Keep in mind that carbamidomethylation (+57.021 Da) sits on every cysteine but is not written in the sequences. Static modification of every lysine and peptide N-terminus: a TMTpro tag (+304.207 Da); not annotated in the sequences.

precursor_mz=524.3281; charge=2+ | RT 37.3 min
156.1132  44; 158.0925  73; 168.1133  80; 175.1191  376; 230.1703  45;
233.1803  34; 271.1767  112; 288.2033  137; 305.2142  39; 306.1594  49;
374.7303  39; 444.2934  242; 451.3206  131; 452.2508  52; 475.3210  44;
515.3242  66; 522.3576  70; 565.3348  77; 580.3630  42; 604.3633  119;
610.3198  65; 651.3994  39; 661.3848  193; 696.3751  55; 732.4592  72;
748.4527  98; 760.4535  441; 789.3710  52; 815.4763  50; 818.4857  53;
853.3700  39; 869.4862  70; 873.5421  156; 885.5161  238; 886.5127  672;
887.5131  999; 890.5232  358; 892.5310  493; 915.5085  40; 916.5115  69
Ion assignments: 175.1191 y1, 288.2033 y2, 444.2934 y4, 475.3210 b2, 604.3633 b3, 661.3848 b4, 760.4535 b5, 873.5421 b6, 158.0925 y1-17, 271.1767 y2-17, 732.4592 a5, 515.3242 p-18^2+, 305.2142 tag ion
Top candidate: GLEGVIR
ID confidence: 0.99
Close rivals: n/a
Theoretical neutral mass: 1046.6409 Da; Precursor error: +0.7 ppm; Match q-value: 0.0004; Protein match: Phospholipase D2 (Pld2, P97813); Location: 204-210; Organism: Mus musculus

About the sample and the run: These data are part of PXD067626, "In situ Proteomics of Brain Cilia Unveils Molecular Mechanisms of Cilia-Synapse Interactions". Sample organism: Mus musculus. Experimental condition: extract: streptavidin-enriched biotinylated proteins; fraction: fraction 6. Proteins were proteolysed with trypsin. MS/MS fragmentation: HCD.